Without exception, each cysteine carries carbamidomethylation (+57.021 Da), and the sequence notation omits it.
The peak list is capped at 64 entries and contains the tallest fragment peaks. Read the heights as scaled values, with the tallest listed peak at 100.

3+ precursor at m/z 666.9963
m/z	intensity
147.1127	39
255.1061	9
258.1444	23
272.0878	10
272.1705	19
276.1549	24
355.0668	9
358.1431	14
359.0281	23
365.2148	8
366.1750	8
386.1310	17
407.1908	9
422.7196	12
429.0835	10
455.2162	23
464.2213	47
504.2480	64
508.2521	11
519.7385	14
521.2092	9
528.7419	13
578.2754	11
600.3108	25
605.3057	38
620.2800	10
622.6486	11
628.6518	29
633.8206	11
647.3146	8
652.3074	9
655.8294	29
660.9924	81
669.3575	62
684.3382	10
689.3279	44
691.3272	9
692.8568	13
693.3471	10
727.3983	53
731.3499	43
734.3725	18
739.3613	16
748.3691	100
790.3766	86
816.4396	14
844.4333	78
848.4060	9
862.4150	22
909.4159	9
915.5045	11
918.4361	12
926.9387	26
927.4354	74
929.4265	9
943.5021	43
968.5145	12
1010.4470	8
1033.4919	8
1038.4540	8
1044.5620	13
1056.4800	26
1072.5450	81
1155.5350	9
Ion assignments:
147.1127,y1+ +K
276.1549,y2+ +E
407.1908,y3+ +M
504.2480,y4+ +P
689.3279,y6+ +GQ
790.3766,y7+ +T
927.4354,y8+ +H
464.2213,y8++
1056.4800,y9+ +E
528.7419,y9++
1155.5350,y10+ +V
578.2754,y10++
628.6518,y16+++
600.3108,b5+
731.3499,b6+ +M
366.1750,b6++
844.4333,b7+ +L
422.7196,b7++
943.5021,b8+ +V
1072.5450,b9+ +E
605.3057,b10++ +H
655.8294,b11++ +T
684.3382,b12++ +G
748.3691,b13++ +Q
862.4150,b15++ +PM
926.9387,b16++ +E
258.1444,y2-H2O+
909.4159,y8-H2O+
455.2162,y8-H2O++
519.7385,y9-H2O++
691.3272,y12-H2O++
255.1061,b2-NH3+
647.3146,b11-NH3++
739.3613,b13-H2O++
816.4396,a7+
915.5045,a8+
660.9924,precursor-H2O+++
358.1431,int(PME)
Best candidate: DRLNTMLVEHTGQPMEK (99%)
Modified residues: none | Chemical formula: C83H139N25O28S2 | Share of listed intensity explained: 76% | Bonds covered: 13 of 16 | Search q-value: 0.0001 | Source protein: ATP-dependent Clp protease proteolytic subunit 2 (clpP2, Q59993) | Protein positions: 168-184 | Protein's organism: Synechocystis sp.

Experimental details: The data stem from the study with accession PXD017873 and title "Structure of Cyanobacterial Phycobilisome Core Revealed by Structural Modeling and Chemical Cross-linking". Derived from Synechocystis sp. PCC 6803 substr. GT-S. Experimental condition: treatment: BS3 chemical cross-linking. Proteins were subjected to digestion with trypsin. Instrument | Q Exactive HF.